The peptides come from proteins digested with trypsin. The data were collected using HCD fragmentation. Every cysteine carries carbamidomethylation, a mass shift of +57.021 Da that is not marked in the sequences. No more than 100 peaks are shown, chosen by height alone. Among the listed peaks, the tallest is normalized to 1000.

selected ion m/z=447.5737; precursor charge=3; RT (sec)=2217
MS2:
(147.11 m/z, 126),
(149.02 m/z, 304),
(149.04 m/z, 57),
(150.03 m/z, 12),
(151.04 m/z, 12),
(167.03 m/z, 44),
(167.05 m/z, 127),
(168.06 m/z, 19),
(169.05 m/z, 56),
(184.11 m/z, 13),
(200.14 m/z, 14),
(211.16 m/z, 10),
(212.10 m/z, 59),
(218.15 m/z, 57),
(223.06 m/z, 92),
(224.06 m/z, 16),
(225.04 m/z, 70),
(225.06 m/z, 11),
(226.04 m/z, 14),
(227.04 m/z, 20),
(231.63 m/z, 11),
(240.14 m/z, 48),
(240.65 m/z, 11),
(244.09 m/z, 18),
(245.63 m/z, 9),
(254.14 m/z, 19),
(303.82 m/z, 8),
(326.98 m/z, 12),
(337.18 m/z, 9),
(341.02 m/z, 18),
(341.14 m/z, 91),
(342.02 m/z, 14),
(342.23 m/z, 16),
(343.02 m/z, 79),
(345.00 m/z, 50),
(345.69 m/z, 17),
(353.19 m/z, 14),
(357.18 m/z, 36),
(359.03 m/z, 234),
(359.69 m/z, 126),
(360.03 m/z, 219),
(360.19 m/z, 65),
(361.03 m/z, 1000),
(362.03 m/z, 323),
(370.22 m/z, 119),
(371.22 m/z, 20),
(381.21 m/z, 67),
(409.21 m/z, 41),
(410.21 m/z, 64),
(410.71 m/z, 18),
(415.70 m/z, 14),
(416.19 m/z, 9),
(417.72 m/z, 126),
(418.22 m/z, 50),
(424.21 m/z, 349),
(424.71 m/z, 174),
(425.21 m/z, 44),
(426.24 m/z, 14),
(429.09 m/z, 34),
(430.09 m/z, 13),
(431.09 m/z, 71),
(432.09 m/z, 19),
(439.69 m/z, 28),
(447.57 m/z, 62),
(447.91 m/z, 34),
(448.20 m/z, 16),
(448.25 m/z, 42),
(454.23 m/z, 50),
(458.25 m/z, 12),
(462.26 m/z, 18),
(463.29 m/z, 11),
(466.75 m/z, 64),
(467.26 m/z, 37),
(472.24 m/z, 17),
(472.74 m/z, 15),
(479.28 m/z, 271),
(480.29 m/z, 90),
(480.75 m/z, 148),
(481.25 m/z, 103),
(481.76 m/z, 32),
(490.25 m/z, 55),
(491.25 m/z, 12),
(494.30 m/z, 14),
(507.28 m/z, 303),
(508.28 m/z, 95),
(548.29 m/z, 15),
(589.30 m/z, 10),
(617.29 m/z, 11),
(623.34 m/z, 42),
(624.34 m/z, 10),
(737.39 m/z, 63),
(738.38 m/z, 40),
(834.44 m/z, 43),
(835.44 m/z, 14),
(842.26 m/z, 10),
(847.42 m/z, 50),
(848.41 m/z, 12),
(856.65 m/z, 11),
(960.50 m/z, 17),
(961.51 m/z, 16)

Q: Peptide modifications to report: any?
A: Negative.

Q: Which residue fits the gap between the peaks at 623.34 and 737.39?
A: Observed 114.05, residue mass 114.04, matched to asparagine (N).

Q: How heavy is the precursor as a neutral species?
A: Subtract 1.00728 from the m/z and multiply the result by 3: 1339.699 Da.

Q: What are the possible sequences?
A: RVNHPNELYAK
Conf.: confident

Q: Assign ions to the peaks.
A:
mz,ion
147.11,y1+
200.14,y2-H2O+
218.15,y2+
245.63,b4-NH3++
254.14,b4++
341.14,int(PNE)
342.23,a3+
353.19,b3-NH3+
357.18,int(NEL)
359.69,b6++
360.19,b6++ isotope
370.22,b3+
371.22,b3+ isotope
381.21,y3+
409.21,y7-NH3++
415.70,b7-NH3++
417.72,y7++
418.22,y7++ isotope
424.21,b7++
424.71,b7++ isotope
425.21,b7++ 2nd isotope
447.57,precursor+++
454.23,int(PNEL)
472.24,b8-NH3++
472.74,b8-NH3++ isotope
479.28,a4+
480.29,a4+ isotope
480.75,b8++
481.25,b8++ isotope
481.76,b8++ 2nd isotope
490.25,b4-NH3+
494.30,y4+
507.28,b4+
508.28,b4+ isotope
617.29,int(PNELY)
623.34,y5+
624.34,y5+ isotope
737.39,y6+
738.38,y6+ isotope
834.44,y7+
835.44,y7+ isotope
847.42,b7+
960.50,b8+
961.51,b8+ isotope

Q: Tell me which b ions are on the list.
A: b3, b4, b6, b7 and b8.

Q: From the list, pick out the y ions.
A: y1, y2, y3, y4, y5, y6 and y7.

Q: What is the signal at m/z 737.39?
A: Ion: y6+. m/z: 737.39. Corresponds to the last 6 residues (NELYAK), charge 1+.

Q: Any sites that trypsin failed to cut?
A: n = 1; after R1.